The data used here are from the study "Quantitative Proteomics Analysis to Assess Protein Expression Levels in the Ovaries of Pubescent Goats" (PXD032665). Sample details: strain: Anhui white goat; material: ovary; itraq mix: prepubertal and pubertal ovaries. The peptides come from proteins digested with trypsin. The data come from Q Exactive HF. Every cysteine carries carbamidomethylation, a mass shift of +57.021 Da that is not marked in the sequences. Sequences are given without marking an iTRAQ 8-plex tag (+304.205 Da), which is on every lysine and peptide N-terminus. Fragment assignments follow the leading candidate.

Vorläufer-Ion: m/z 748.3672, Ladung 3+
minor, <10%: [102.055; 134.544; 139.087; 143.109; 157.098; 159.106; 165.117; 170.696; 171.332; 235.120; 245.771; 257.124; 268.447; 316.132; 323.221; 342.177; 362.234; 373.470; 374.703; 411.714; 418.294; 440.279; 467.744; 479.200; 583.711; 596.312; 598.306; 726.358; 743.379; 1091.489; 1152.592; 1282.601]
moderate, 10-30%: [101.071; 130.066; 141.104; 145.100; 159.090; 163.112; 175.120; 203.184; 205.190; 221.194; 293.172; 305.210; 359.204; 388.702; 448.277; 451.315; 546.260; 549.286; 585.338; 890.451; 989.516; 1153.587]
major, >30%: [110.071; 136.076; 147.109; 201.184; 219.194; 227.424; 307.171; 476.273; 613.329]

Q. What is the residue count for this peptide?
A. Length: 15 residues.

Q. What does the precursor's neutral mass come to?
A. Using (m/z − 1.00728) × 3, the mass is 2242.080 Da.

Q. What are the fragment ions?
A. 175.120 y1 +R, 359.204 y3 +PS, 743.379 y6 +QQQ, 890.451 y7 +F, 989.516 y8 +V, 1152.592 y9 +Y, 362.234 b1 +G, 476.273 b2 +N, 613.329 b3 +H, 307.171 b3^2, 388.702 b4^2 +Y, 546.260 b6^2 +WE, 342.177 y3-NH3, 598.306 y5-NH3, 726.358 y6-NH3, 596.312 b3-NH3, 448.277 a2, 585.338 a3, 257.124 int(QQ), 316.132 int(WE), 101.071 imm Q, 102.055 imm E, 110.071 imm H, 136.076 imm Y, 159.090 imm W, 305.210 intact tag, 1153.587 y9+i

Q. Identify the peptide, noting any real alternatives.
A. GNHYWEYVFQQQPSR
Est. probability: 0.99

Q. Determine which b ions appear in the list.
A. b1, b2, b3, b4 and b6.

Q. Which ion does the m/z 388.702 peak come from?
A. The peak at m/z 388.702 belongs to b4^2, i.e. the first 4 residues (GNHY), charge 2+.

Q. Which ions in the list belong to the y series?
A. y1, y3, y6, y7, y8 and y9.

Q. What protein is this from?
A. Vitronectin (VTN, A0A8C2RZH5), residues 317 to 331; number of other genes with the same peptide: 1.